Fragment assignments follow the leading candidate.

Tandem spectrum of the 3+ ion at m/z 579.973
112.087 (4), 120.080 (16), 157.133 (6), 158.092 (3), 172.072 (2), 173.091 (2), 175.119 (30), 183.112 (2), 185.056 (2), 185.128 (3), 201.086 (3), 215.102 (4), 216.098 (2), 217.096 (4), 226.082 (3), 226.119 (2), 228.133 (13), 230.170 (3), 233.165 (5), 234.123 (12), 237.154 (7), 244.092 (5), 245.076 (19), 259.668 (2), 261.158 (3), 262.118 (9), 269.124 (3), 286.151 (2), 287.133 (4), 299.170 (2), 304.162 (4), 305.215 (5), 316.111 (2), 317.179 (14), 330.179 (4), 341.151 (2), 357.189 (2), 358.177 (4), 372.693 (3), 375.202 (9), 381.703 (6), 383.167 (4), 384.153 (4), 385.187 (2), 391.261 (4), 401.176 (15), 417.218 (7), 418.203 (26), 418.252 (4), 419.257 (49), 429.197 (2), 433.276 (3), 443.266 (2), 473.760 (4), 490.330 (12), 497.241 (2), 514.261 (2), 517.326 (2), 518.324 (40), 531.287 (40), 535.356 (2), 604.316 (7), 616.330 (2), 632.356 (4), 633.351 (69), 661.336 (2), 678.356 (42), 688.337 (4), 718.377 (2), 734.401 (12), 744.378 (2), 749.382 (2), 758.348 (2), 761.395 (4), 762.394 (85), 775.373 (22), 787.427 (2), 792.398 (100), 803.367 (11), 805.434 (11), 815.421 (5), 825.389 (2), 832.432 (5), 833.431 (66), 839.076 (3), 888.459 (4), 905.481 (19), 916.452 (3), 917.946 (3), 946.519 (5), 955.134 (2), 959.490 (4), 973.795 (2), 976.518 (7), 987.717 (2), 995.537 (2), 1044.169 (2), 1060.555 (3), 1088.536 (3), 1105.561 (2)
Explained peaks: 175.119 -> y1+, 304.162 -> y2+, 418.203 -> y3+, 531.287 -> y4+, 678.356 -> y5+, 792.398 -> y6+, 905.481 -> y7+, 976.518 -> y8+, 1105.561 -> y9+, 419.257 -> b1+, 518.324 -> b2+, 633.351 -> b3+, 762.394 -> b4+, 833.431 -> b5+, 946.519 -> b6+, 1060.555 -> b7+, 158.092 -> y1-NH3+, 286.151 -> y2-H2O+, 287.133 -> y2-NH3+, 401.176 -> y3-NH3+, 514.261 -> y4-NH3+, 661.336 -> y5-NH3+, 775.373 -> y6-NH3+, 888.459 -> y7-NH3+, 959.490 -> y8-NH3+, 1088.536 -> y9-NH3+, 616.330 -> b3-NH3+, 744.378 -> b4-H2O+, 815.421 -> b5-H2O+, 391.261 -> a1+, 490.330 -> a2+, 734.401 -> a4+, 805.434 -> a5+, 157.133 -> internal AI-CO, 173.091 -> internal EA-CO, 185.128 -> internal AI, 201.086 -> internal EA, 215.102 -> internal VD, 216.098 -> internal NE-CO, 226.082 -> internal NE-H2O, 228.133 -> internal IN, 233.165 -> internal FI-CO, 234.123 -> internal NF-CO, 244.092 -> internal NE, 245.076 -> internal DE, 261.158 -> internal FI, 262.118 -> internal NF, 299.170 -> internal AIN, 316.111 -> internal DEA, 375.202 -> internal INF, 429.197 -> internal DEAI, 112.087 -> imm. R-NH3, 120.080 -> imm. F, 305.215 -> whole tag
Possible peptides:
  (tmtpro)-NVDEAINFINER (very strong)
Modified residues: a TMTpro tag on the N-terminus; Intensity explained: 84%; Cleavages seen: 11 of 11; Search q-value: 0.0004; From protein: Aldehyde dehydrogenase family 3 member A2 (ALDH3A2, P51648); Protein's organism: Homo sapiens; Observed mass: 1736.897 Da; Residues whose order the peaks leave open: none

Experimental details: Species of origin: Homo sapiens. Sample conditions: run type: fraction series; material: spinal cord tissue; extract: high-pH reversed-phase peptide fraction; fraction: 62. Digestion: trypsin. Instrument: Orbitrap Astral; fragmentation: HCD.